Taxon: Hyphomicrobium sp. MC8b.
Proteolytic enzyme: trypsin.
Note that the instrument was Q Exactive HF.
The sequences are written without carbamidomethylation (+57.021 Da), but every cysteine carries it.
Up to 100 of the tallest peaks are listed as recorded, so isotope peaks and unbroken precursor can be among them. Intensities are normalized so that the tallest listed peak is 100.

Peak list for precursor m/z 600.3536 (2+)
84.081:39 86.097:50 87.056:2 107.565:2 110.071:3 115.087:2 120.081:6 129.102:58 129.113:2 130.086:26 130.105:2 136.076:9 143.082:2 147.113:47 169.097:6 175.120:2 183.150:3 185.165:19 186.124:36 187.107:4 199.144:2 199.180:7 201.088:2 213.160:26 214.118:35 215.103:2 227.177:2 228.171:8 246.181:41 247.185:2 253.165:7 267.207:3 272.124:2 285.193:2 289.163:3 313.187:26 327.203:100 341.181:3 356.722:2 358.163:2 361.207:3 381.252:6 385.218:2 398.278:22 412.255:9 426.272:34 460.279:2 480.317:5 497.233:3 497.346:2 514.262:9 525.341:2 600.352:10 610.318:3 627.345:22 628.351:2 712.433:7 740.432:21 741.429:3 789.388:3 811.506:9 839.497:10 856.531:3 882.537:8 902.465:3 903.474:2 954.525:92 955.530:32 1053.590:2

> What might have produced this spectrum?
IRDEIIVDVK
Match confidence: high, 99%

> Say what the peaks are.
{"84.081": "immonium K-NH3", "86.097": "immonium L/I", "129.102": "y1-H2O", "129.113": "immonium R", "130.086": "y1-NH3", "130.105": "y1-H2O 13C", "147.113": "y1", "228.171": "y2-H2O", "246.181": "y2", "247.185": "y2 13C", "253.165": "b2-NH3", "358.163": "internal-DEI", "361.207": "y3", "385.218": "b3", "460.279": "y4", "497.233": "b4-NH3", "514.262": "b4", "600.352": "precursor(2+)", "610.318": "b5-NH3", "627.345": "b5", "628.351": "b5 13C", "712.433": "a6", "740.432": "b6", "741.429": "b6 13C", "811.506": "a7", "839.497": "b7", "954.525": "b8", "955.530": "b8 13C", "1053.590": "b9"}

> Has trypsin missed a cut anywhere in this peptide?
Yes; the enzyme missed 1, after R2.

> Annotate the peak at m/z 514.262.
The peak at m/z 514.262 comes from b4, that is, the first 4 residues (IRDE), charge 1+.